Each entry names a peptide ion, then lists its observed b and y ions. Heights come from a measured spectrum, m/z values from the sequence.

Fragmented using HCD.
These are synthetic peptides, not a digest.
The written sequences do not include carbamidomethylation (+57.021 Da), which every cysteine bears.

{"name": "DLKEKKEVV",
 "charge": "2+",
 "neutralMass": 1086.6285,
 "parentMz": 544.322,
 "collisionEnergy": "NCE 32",
 "mass_to_charge": [118.086, 217.155, 229.118, 346.197, 357.213, 371.727, 430.266, 436.248, 474.292, 485.782, 486.808, 602.387, 614.351, 731.430, 742.446, 859.525, 871.488, 970.557],
 "ab": [110, 200, 170, 20, 90, 260, 649, 250, 150, 999, 619, 190, 310, 360, 370, 320, 180, 50],
 "annotation": ["y1", "y2", "b2", "y3", "b3", "b6++", "y7++", "b7++", "y4", "b8++", "y8++", "y5", "b5", "y6", "b6", "y7", "b7", "b8"]}

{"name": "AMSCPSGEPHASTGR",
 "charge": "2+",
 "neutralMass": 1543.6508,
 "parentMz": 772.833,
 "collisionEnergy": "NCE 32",
 "mass_to_charge": [175.119, 203.085, 290.117, 420.220, 491.257, 548.263, 628.278, 671.794, 725.369, 854.411, 911.433, 998.465, 1095.518, 1255.548, 1342.580],
 "ab": [80, 220, 100, 160, 110, 529, 170, 80, 629, 70, 120, 190, 999, 80, 150],
 "annotation": ["y1", "b2", "b3", "y4", "y5", "y11++", "y12++", "y13++", "y7", "y8", "y9", "y10", "y11", "y12", "y13"]}

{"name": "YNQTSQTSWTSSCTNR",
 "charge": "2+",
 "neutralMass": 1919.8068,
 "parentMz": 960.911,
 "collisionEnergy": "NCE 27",
 "mass_to_charge": [175.119, 278.114, 289.162, 390.210, 406.172, 507.220, 550.240, 594.252, 637.272, 722.310, 724.304, 822.358, 823.358, 825.352, 879.379, 1011.431, 1096.469, 1098.463, 1199.511, 1327.570, 1414.602, 1515.649],
 "ab": [60, 230, 70, 100, 250, 170, 160, 50, 240, 80, 539, 110, 80, 839, 40, 579, 30, 929, 999, 490, 879, 559],
 "annotation": ["y1", "b2", "y2", "y3", "b3", "b4", "y4", "b5", "y5", "b6", "y6", "y14++", "b7", "y7", "y15++", "y8", "b9", "y9", "y10", "y11", "y12", "y13"]}

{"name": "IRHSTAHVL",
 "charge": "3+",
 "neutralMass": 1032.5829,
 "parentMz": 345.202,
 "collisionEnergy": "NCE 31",
 "mass_to_charge": [132.102, 204.129, 231.170, 247.645, 270.192, 298.169, 333.688, 368.229, 402.217, 407.251, 439.266, 460.757, 540.314, 595.331, 627.346, 666.368, 803.427],
 "ab": [150, 100, 100, 40, 160, 60, 70, 60, 190, 120, 40, 70, 20, 140, 20, 999, 40],
 "annotation": ["y1", "b3++", "y2", "b4++", "b2", "b5++", "b6++", "y3", "b7++", "b3", "y4", "y8++", "y5", "b5", "y6", "b6", "b7"]}